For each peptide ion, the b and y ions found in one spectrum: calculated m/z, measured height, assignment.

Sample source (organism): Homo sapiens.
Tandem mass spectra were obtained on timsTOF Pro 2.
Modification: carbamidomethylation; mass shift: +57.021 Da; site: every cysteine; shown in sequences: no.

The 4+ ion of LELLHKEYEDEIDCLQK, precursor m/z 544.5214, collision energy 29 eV
635.82|100 (b10++)
853.89|93 (y13++)
388.26|87 (y3)
700.34|81 (b11++)
356.22|75 (b3)
243.13|66 (b2)
905.44|61 (y7)
814.40|60 (b13++)
548.29|60 (y4)
776.40|56 (y6)
1026.56|33 (b8)
1270.63|33 (b10)
863.50|29 (b7)
663.31|27 (y5)

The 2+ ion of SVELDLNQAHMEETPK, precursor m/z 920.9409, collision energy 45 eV
544.26|100 (b5)
345.21|68 (y3)
603.30|65 (y5)
771.39|55 (b7)
1070.49|54 (y9)
734.34|53 (y6)
657.35|47 (b6)
942.43|44 (y8)
474.26|43 (y4)
871.40|36 (y7)
1238.58|29 (b11)
1297.62|28 (y11)

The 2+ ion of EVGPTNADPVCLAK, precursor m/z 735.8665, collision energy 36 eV
687.39|100 (y6)
484.24|52 (b5)
873.45|50 (y8)
491.26|47 (y4)
1242.61|39 (y12)
987.49|34 (y9)
598.28|34 (b6)
802.41|31 (y7)
784.35|29 (b8)
1185.59|27 (y11)
331.23|27 (y3)
669.32|24 (b7)
980.47|24 (b10)
286.14|23 (b3)
881.40|19 (b9)
1088.54|18 (y10)

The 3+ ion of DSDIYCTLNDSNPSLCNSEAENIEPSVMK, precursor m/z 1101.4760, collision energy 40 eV
1009.96|100 (y18++)
278.15|99 (y2)
1197.47|98 (b10)
431.18|96 (b4)
459.24|90 (y8++)
1053.48|87 (y19++)
1110.99|86 (y20++)
803.43|77 (y7)
952.94|74 (y17++)
561.31|74 (y5)
855.32|73 (b7)
318.09|71 (b3)
1224.55|68 (y22++)
804.36|68 (y14++)
1168.01|68 (y21++)
724.34|63 (y13++)
917.48|63 (y8)
1117.56|60 (y10)
1333.63|59 (y12)
1398.55|58 (b12)
594.24|56 (b5)
690.35|51 (y6)
968.40|49 (b8)
1275.08|41 (y23++)
754.27|33 (b6)
1607.70|18 (y14)